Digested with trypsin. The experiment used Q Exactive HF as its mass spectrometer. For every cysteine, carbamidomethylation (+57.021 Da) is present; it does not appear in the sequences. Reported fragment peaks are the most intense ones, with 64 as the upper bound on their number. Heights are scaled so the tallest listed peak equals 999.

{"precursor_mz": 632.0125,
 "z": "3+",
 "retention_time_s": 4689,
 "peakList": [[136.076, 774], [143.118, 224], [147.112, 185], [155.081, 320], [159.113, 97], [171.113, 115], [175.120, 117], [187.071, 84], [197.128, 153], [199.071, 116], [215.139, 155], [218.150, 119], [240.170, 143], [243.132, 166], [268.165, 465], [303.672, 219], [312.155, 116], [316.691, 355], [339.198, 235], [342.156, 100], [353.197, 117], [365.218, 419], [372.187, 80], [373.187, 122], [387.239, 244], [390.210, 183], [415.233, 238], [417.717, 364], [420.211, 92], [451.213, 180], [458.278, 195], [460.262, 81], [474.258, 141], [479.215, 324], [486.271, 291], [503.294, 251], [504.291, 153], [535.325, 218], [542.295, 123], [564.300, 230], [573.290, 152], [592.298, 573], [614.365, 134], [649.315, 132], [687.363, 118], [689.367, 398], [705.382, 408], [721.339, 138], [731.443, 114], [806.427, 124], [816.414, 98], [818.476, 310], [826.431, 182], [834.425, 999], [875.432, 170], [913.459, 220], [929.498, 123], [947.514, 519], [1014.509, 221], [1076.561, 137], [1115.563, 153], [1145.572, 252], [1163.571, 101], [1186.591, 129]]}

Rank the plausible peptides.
{"FGHHIIEIESVPGIFAK": 0.99}

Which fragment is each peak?
147.112 = y1; 218.150 = y2; 365.218 = y3; 535.325 = y5; 268.165 = y5 2+; 316.691 = y6 2+; 731.443 = y7; 818.476 = y8; 342.156 = b3; 479.215 = b4; 592.298 = b5; 705.382 = b6; 353.197 = b6 2+; 834.425 = b7; 417.717 = b7 2+; 947.514 = b8; 474.258 = b8 2+; 1076.561 = b9; 1163.571 = b10; 816.414 = b7-H2O; 929.498 = b8-H2O; 1145.572 = b10-H2O; 573.290 = b10-H2O 2+; 564.300 = a5; 806.427 = a7; 143.118 = int GI-CO; 155.081 = int PG; 171.113 = int GI; 197.128 = int VP; 215.139 = int IE-CO; 243.132 = int IE; 415.233 = int PGIF; 486.271 = int PGIFA

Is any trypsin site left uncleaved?
Zero missed sites.

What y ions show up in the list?
y1, y2, y3, y5, y6, y7 and y8.

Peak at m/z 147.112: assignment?
Identity of m/z 147.112: y1 - the last residue (K), charge 1+.